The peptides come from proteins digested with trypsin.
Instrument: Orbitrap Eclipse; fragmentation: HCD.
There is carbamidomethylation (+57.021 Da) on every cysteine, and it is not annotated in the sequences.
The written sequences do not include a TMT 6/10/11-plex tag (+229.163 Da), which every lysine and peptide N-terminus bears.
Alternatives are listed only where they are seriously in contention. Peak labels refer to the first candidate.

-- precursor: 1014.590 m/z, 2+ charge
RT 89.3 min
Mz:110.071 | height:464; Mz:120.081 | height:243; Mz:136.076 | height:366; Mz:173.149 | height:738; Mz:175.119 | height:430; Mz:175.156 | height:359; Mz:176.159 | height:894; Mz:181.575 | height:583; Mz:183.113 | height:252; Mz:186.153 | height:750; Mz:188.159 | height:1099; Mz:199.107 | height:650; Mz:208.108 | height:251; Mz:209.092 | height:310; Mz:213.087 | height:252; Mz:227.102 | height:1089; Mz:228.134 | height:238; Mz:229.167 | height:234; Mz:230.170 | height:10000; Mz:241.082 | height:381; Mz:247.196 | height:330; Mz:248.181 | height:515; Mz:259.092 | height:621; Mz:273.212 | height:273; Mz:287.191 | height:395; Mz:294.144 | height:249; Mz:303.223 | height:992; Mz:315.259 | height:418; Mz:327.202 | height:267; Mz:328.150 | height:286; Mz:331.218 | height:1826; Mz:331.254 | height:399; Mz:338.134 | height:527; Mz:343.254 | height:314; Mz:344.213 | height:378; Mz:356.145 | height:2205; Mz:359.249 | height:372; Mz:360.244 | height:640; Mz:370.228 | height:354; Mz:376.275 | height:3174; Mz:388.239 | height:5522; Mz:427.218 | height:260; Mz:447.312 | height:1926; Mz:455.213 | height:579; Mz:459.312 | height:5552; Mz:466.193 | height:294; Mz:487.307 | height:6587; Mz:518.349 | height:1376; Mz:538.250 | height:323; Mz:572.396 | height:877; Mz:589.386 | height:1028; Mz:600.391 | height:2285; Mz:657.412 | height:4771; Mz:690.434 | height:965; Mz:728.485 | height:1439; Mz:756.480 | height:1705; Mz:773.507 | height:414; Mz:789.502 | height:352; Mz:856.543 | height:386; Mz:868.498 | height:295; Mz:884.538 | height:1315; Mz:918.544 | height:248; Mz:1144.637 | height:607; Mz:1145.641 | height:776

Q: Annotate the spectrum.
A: 376.28 y1 +K, 447.31 y2 +A, 518.35 y3 +A, 589.39 y4 +A, 690.43 y5 +T, 789.50 y6 +V, 918.54 y7 +E, 1144.64 y9 +PE, 331.22 b1 +T, 388.24 b2 +G, 487.31 b3 +V, 600.39 b4 +I, 657.41 b5 +G, 756.48 b6 +V, 884.54 b7 +Q, 359.25 y1-NH3, 370.23 b2-H2O, 303.22 a1, 360.24 a2, 459.31 a3, 572.40 a4, 728.49 a6, 856.54 a7, 199.11 internal-PE-CO, 209.09 internal-PE-H2O, 227.10 internal-PE, 228.13 internal-VQ, 241.08 internal-EE-H2O, 259.09 internal-EE, 327.20 internal-GVIG, 338.13 internal-PEE-H2O, 356.15 internal-PEE, 455.21 internal-PEEV, 230.17 cleaved tag, 1145.64 y9 13C

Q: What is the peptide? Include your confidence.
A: TGVIGVQPEEVTAAAK
Match probability: 0.99

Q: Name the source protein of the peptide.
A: Deubiquitinating protein VCPIP1 (Vcpip1, Q8CDG3), residues 442 to 457.